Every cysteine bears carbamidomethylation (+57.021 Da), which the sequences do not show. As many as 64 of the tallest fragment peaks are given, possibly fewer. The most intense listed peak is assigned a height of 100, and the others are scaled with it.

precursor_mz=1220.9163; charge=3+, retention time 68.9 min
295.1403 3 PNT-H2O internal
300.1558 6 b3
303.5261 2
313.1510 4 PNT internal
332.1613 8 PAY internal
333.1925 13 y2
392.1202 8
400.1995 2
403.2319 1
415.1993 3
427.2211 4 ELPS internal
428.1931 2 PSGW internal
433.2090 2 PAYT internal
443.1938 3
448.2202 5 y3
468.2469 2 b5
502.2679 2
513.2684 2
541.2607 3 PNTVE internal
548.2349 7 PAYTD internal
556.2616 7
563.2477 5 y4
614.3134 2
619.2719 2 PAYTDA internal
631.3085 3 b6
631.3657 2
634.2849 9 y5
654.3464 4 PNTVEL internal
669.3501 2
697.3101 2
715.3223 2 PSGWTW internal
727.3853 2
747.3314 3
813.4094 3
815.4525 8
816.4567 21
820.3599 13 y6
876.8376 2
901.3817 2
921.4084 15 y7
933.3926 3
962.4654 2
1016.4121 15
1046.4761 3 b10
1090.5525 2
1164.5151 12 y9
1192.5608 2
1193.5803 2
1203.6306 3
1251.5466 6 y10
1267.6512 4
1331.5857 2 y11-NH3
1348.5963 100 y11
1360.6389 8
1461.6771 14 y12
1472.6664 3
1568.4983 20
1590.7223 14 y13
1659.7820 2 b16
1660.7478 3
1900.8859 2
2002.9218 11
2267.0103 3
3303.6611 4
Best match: VAEPAYTDAQGELKGEPNTVELPSGWTWADDWK (probable)
Modifications: none | Elemental formula: C165H238N40O55 | Monoisotopic mass: 3659.7056 Da | Precursor mass error: +5.9 ppm | Bonds covered: 16 of 32 | Precursor neutral mass: 3659.727 Da

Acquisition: The biological source of the sample is Schistosoma mansoni. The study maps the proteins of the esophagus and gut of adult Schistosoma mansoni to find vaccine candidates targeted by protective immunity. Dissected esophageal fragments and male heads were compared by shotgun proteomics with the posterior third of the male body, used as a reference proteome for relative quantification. Sample conditions: material: esophageal fragment; time: adult, 45 days after mouse infection. Enzyme used for proteolysis: trypsin.